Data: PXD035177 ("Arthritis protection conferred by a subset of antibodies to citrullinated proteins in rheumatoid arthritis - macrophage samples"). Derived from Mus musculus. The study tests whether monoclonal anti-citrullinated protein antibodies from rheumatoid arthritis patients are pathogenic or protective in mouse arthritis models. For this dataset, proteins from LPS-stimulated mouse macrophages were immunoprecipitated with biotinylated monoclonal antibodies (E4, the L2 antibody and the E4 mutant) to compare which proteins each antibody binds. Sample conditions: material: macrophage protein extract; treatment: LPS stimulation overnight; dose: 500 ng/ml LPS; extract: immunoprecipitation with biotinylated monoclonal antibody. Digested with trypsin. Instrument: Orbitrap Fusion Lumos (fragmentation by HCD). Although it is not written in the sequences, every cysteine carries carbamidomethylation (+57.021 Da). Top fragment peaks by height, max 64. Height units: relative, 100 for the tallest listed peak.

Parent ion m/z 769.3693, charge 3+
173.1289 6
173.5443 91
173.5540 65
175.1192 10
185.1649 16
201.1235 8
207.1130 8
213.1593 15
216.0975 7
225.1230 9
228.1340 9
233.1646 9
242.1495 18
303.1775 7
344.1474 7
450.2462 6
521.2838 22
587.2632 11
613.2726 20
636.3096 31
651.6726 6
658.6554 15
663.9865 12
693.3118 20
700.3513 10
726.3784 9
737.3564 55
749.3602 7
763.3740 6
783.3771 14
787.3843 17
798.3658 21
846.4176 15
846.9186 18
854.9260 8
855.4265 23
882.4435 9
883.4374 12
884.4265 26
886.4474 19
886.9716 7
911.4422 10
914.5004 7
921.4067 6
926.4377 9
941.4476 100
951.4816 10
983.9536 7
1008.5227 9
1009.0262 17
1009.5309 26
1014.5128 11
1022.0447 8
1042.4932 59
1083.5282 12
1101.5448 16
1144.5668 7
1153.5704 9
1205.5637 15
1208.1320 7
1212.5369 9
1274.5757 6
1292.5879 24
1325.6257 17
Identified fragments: 175.1192 y_1+, 303.1775 y_2+, 450.2462 y_3+, 521.2838 y_4+, 636.3096 y_5+, 737.3564 y_6+, 884.4265 y_7+, 941.4476 y_8+, 1042.4932 y_9+, 1205.5637 y_10+, 1292.5879 y_11+, 587.2632 b_5+, 700.3513 b_6+, 787.3843 b_7+, 886.4474 b_8+, 1014.5128 b_9+, 1101.5448 b_10+, 1274.5757 y_11-H2O+, 1083.5282 b_10-H2O+, 763.3740 precursor-H2O+++, 173.1289 internal LS-CO, 201.1235 internal LS, 216.0975 internal QS, 228.1340 internal VQ, 344.1474 internal DLD
Match: DKDLDLSVQSYTGFTDAFQR (prob. 0.99)
Molecular formula: C101H152N26O36; Calculated monoisotopic mass: 2305.0863 Da; Error: -0.1 ppm; Bonds covered: 15 of 19; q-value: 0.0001; Protein match: E3 ubiquitin-protein ligase DTX3L (Dtx3l, Q3UIR3); Residues: 428-447; Precursor neutral mass: 2305.086 Da; Stretches of unproven order: D1-D5